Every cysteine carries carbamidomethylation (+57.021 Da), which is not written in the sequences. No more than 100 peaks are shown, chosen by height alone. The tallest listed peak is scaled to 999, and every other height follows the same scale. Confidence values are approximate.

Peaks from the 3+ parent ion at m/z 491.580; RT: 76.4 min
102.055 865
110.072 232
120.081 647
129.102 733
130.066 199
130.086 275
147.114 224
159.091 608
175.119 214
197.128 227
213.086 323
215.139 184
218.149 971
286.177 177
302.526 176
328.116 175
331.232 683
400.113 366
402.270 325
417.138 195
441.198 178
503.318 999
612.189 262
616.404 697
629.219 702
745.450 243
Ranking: {"WDDPDVEITAIAK": 0.99}
Theoretical neutral mass: 1471.7195 Da; Explained intensity: 81%; Cleavages seen: 9 of 12; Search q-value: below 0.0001; Residues the ladder does not order: W1-D3, P4-D5
Matched peaks:
147.114 → y1 +K
218.149 → y2 +A
331.232 → y3 +I
402.270 → y4 +A
503.318 → y5 +T
616.404 → y6 +I
745.450 → y7 +E
417.138 → b3 +WDD
629.219 → b5 +PD
129.102 → y1-H2O
130.086 → y1-NH3
197.128 → internal IT-H2O
213.086 → internal DP
215.139 → internal IT
286.177 → internal ITA
328.116 → internal DDP
441.198 → internal PDVE
102.055 → immonium E
159.091 → immonium W

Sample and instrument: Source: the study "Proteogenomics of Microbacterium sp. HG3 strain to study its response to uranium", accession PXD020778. Organism(s): Microbacterium sp. Sample conditions: strain: HG3. enzyme=trypsin. Mass spectrometer used: Q Exactive HF.